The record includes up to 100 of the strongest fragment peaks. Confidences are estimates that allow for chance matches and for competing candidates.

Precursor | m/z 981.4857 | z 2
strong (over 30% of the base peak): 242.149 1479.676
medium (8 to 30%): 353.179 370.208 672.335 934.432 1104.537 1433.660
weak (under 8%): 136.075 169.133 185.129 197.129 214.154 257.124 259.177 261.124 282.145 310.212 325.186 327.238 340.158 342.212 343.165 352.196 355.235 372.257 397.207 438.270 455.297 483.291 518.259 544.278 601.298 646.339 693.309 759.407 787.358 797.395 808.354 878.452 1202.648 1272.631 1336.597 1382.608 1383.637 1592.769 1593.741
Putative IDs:
1) GALQLPS[Formyl]YGLFDAGFSYK	85%
2) anything else	15%
Mods: formylation on S7 | Molecular formula: C93H132N20O27 | Theoretical neutral mass: 1960.9571 Da | Precursor mass error: -0.1 ppm | Bonds covered: 11 of 17 | Protein: TonB-dependent Receptor Plug Domain (SAMN05444388_10978, A0A1M5S0F2) | Precursor neutral mass: 1960.957 Da
Marked peaks:
- 136.075: Y immonium
- 185.129: internal AL
- 214.154: a3
- 242.149: b3
- 342.212: a4
- 352.196: b4-H2O
- 353.179: b4-NH3
- 355.235: internal LQL
- 370.208: b4
- 397.207: y3
- 455.297: a5
- 483.291: b5
- 544.278: y4
- 601.298: y5
- 672.335: y6
- 787.358: y7
- 934.432: y8
- 1104.537: y10
- 1272.631: b12-H2O
- 1382.608: y12
- 1479.676: y13
- 1592.769: y14

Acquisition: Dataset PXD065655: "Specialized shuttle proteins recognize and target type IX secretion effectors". The sample was obtained from Flavobacterium johnsoniae. The sample: strain: CJ1827 (streptomycin-resistant derivative of ATCC 17061); material: cell lysate; medium: Casitone Yeast Extract (CYE); extract: anti-GFP co-immunoprecipitation after DSSO cross-linking. Protein cleavage by trypsin. Instrument for these spectra: Q Exactive Plus. Peaks come from MaxQuant's processed lists, in which most multiply charged fragments are given as 1+.